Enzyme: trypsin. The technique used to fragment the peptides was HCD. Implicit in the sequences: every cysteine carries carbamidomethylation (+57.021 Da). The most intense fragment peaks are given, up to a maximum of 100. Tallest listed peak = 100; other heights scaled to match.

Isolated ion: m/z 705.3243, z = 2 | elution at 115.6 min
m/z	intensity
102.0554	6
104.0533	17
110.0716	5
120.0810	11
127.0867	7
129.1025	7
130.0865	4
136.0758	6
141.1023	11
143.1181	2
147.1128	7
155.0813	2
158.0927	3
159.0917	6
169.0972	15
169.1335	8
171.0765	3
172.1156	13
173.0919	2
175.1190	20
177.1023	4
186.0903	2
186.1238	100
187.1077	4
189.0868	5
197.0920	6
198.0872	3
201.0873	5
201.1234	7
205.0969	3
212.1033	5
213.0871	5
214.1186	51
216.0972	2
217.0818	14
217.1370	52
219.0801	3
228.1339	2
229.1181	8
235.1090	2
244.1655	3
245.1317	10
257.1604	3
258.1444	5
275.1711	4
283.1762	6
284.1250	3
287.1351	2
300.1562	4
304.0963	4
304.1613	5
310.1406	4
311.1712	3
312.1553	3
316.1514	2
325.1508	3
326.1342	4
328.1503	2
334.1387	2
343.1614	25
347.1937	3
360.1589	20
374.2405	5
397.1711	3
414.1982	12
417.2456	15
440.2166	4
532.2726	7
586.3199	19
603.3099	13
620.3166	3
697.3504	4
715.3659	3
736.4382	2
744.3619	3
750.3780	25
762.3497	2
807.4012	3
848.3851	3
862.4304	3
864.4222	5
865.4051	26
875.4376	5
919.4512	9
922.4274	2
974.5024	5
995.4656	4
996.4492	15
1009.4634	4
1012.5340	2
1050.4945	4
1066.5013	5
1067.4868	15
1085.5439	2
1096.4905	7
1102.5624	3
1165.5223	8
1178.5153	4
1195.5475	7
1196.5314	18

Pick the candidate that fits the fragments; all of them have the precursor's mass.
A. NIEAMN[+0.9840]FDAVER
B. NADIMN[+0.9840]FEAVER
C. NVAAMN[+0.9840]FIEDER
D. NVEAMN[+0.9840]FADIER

Candidate D: NVEAMN[+0.9840]FADIER.

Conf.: high, 99%
Ion assignments:
186.12  a_2
214.12  b_2
865.41  y_7
343.16  b_3
750.38  y_6
175.12  y_1
1196.53  y_10
104.05  imm M
1067.49  y_9
417.25  y_3
996.45  y_8
603.31  y_5
414.20  b_4
120.08  imm F
229.12  internal VE
532.27  y_4
201.12  internal VE-CO
102.06  imm E
197.09  b_2-NH3
201.09  internal EA
304.16  y_2
326.13  b_3-NH3
300.16  internal VEA
1178.52  y_10-H2O
397.17  b_4-NH3
848.39  y_7-NH3
158.09  y_1-NH3
325.15  b_3-H2O
173.09  internal EA-CO
334.14  internal N[+0.9840]FA
287.14  y_2-NH3